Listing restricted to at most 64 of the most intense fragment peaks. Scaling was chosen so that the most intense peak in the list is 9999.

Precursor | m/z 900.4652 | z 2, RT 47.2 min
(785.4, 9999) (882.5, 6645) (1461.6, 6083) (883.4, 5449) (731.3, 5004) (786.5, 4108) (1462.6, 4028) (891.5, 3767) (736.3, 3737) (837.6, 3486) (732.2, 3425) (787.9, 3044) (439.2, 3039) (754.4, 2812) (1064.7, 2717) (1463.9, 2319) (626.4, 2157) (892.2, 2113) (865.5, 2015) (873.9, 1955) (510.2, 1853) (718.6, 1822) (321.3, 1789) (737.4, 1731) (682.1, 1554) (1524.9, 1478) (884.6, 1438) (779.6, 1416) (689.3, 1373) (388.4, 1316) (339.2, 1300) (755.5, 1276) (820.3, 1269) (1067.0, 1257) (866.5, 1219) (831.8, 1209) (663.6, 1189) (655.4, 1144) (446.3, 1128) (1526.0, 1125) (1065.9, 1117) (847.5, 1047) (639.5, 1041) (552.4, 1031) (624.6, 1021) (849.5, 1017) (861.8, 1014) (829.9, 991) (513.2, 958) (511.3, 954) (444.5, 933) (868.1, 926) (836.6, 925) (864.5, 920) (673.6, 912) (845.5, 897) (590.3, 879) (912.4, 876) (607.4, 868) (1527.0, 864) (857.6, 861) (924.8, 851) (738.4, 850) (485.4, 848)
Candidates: {"KPLPGNAEEQPSLYEK": 0.99}
Modifications: none
Calculated mass: 1798.9101 Da
Precursor mass error: +3.2 ppm
Share of listed intensity explained: 35%
Cleavages seen: 10 of 15
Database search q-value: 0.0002
Protein: Novel acetylcholine receptor chaperone (TMEM35A, Q53FP2)
Location: 143-158
Species: Homo sapiens
Precursor neutral mass: 1798.916 Da
Stretches of unproven order: P4-N6, A7-E9, E15-K16
Interpreted peaks: {"439.2": "y3", "552.4": "y4", "639.5": "y5", "736.3": "y6", "864.5": "y7", "1461.6": "y13", "731.3": "y13 2+", "787.9": "y14 2+", "836.6": "y15 2+", "339.2": "b3", "607.4": "b6", "1064.7": "b10", "1524.9": "b14", "847.5": "y7-NH3", "321.3": "b3-H2O", "590.3": "b6-NH3", "891.5": "p-H2O 2+", "737.4": "y6 13C", "1462.6": "y13 13C", "1526.0": "b14 13C"}

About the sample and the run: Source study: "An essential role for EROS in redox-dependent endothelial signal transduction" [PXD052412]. The material is from Homo sapiens. Recorded for this sample: strain: HUVEC; material: cells. The enzyme used for digestion was trypsin. Instrument = LTQ Orbitrap Elite; fragmentation = CID. MS2 resolution: low (0.5 m/z tolerance).